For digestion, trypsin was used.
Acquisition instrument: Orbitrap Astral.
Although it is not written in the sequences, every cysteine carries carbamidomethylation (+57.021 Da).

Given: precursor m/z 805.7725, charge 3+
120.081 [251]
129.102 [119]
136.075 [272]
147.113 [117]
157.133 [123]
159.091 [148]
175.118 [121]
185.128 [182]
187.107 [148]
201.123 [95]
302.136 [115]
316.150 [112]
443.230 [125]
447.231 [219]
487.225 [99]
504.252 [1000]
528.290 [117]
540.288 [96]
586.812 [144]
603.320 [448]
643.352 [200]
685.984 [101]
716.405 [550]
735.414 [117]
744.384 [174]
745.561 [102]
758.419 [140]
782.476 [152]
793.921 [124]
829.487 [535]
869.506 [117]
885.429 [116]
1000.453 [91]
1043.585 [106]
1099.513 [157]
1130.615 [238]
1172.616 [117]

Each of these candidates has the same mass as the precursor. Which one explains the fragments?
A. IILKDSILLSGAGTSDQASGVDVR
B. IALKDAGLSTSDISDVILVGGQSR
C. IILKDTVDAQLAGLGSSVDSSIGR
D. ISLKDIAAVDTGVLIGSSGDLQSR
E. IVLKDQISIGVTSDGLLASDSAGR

IALKDAGLSTSDISDVILVGGQSR, choice B.

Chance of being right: 99%
Ions assigned: 175.118 (y1) | 447.231 (y4) | 504.252 (y5) | 603.320 (y6) | 716.405 (y7) | 829.487 (y8) | 1043.585 (y10) | 1130.615 (y11) | 185.128 (b2) | 782.476 (b8) | 869.506 (b9) | 1172.616 (b12) | 586.812 (b12++) | 643.352 (b13++) | 744.384 (b15++) | 793.921 (b16++) | 487.225 (y5-NH3) | 157.133 (a2) | 201.123 (LS internal) | 302.136 (SDV internal) | 316.150 (SDI internal)